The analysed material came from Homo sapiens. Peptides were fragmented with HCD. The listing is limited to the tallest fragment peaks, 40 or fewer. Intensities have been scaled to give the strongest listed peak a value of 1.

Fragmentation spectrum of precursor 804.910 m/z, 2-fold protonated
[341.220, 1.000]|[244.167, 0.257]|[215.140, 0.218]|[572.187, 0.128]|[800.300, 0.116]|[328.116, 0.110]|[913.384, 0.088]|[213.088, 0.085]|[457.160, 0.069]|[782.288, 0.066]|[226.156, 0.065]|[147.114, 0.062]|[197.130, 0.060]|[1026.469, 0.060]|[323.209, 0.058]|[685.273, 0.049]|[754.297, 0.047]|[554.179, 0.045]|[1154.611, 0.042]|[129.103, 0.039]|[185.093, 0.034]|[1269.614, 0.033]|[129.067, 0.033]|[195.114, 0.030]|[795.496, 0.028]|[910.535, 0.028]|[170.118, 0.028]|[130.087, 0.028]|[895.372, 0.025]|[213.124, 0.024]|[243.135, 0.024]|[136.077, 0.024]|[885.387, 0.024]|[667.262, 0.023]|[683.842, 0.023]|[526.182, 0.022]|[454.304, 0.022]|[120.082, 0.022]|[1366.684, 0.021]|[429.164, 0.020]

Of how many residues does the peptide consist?
Length: 14 residues.

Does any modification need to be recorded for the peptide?
No.

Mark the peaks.
y3: 341.220
y2: 244.167
a2: 215.140
PDDED internal: 572.187
PDD internal: 328.116
PD internal: 213.088
PDDE internal: 457.160
y2-H2O: 226.156
y1: 147.114
y3-H2O: 323.209
PDDEDL internal: 685.273
y10: 1154.611
y1-H2O: 129.103
PD-CO internal: 185.093
y11: 1269.614
PP internal: 195.114
y7: 795.496
y8: 910.535
y1-NH3: 130.087
b2: 243.135
y12 2+: 683.842
y4: 454.304
y12: 1366.684

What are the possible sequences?
EIPDDEDLDLIPPK
Probability: 99%
Runners-up: -

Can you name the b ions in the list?
b2.

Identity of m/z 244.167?
The annotation at m/z 244.167 is y2, which stands for the last 2 residues (PK), charge 1+.

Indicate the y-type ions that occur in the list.
y1, y2, y3, y4, y7, y8, y10, y11 and y12.